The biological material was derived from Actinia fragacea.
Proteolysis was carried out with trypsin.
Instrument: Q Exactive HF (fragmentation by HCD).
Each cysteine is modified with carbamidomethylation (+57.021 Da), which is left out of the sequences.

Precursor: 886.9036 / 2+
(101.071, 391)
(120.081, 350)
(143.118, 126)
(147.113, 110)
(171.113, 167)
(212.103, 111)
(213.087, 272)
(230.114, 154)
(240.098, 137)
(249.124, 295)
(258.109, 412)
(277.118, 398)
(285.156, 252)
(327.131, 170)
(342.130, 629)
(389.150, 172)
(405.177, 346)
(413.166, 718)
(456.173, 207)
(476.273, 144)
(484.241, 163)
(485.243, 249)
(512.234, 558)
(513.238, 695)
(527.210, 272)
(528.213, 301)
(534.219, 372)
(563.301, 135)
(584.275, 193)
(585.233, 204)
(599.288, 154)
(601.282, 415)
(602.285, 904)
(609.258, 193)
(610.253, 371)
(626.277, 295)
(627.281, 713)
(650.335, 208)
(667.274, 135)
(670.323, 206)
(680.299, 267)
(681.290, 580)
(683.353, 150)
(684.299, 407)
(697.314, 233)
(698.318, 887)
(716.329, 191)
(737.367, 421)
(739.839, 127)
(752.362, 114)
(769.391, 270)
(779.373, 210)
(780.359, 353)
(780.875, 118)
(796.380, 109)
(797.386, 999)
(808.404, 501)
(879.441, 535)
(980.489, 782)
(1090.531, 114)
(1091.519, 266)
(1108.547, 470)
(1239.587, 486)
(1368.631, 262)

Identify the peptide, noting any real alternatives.
- FEQEMQTAASSSSLEK (secure)

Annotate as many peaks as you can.
147.113 [y1], 476.273 [y4], 563.301 [y5], 650.335 [y6], 737.367 [y7], 808.404 [y8], 879.441 [y9], 980.489 [y10], 1108.547 [y11], 1239.587 [y12], 1368.631 [y13], 277.118 [b2], 405.177 [b3], 534.219 [b4], 1090.531 [y11-H2O], 1091.519 [y11-NH3], 739.839 [y14-H2O++], 249.124 [a2], 212.103 [int AAS-H2O], 230.114 [int AAS], 389.150 [int QEM], 101.071 [imm Q], 120.081 [imm F]